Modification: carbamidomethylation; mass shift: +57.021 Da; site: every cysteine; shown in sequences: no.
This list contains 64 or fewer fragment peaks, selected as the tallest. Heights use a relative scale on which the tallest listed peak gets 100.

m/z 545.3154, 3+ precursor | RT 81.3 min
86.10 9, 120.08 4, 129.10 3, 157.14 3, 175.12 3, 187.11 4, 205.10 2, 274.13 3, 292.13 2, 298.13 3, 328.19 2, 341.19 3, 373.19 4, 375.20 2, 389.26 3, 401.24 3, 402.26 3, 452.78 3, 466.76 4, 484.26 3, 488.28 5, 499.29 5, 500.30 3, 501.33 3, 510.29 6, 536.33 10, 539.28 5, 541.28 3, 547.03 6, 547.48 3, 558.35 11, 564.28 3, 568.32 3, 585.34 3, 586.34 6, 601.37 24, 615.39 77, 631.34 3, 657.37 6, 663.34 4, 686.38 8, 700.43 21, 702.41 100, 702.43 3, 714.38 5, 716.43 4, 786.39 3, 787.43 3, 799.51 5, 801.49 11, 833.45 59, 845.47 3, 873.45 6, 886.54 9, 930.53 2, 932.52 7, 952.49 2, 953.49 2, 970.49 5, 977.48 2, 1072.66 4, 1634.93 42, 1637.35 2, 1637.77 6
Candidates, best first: {"FKLFPAEVSGGVAAIK": "probable, 90%"}
Chemical formula: C78H124N18O20 | Theoretical neutral mass: 1632.9239 Da | Precursor mass error: +0.3 ppm | Share of listed intensity explained: 55% | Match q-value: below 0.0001 | Measured neutral mass: 1632.924 Da | Residues whose order the peaks leave open: F1-L3, P5-A6, G11-K16
Peak labels:
86.10 9 L/I immonium, 120.08 4 F immonium, 129.10 3 y1-H2O, 157.14 3 unknown, 175.12 3 unknown, 187.11 4 int. VS, 205.10 2 unknown, 274.13 3 unknown, 292.13 2 unknown, 298.13 3 unknown, 328.19 2 unknown, 341.19 3 unknown, 373.19 4 unknown, 375.20 2 unknown, 389.26 3 b3, 401.24 3 y9++, 402.26 3 unknown, 452.78 3 unknown, 466.76 4 b8++, 484.26 3 unknown, 488.28 5 unknown, 499.29 5 unknown, 500.30 3 unknown, 501.33 3 unknown, 510.29 6 b9++, 536.33 10 b4, 539.28 5 unknown, 541.28 3 unknown, 547.03 6 unknown, 547.48 3 unknown, 558.35 11 y6, 564.28 3 unknown, 568.32 3 unknown, 585.34 3 unknown, 586.34 6 unknown, 601.37 24 unknown, 615.39 77 y7, 631.34 3 unknown, 657.37 6 unknown, 663.34 4 unknown, 686.38 8 unknown, 700.43 21 unknown, 702.41 100 y8, 702.43 3 unknown, 714.38 5 unknown, 716.43 4 unknown, 786.39 3 unknown, 787.43 3 unknown, 799.51 5 unknown, 801.49 11 y9, 833.45 59 b7, 845.47 3 unknown, 873.45 6 unknown, 886.54 9 unknown, 930.53 2 y10, 932.52 7 b8, 952.49 2 unknown, 953.49 2 unknown, 970.49 5 unknown, 977.48 2 unknown, 1072.66 4 unknown, 1634.93 42 unknown, 1637.35 2 unknown, 1637.77 6 unknown

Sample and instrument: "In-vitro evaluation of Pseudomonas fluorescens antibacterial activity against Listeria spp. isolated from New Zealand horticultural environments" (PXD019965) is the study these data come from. This sample is of Pseudomonas fluorescens origin. Sample conditions: material: cells; medium: BHI broth; time: 24 h growth; extract: whole-cell lysate, tryptic digest. The proteins underwent trypsin digestion. Data acquired on TripleTOF 6600.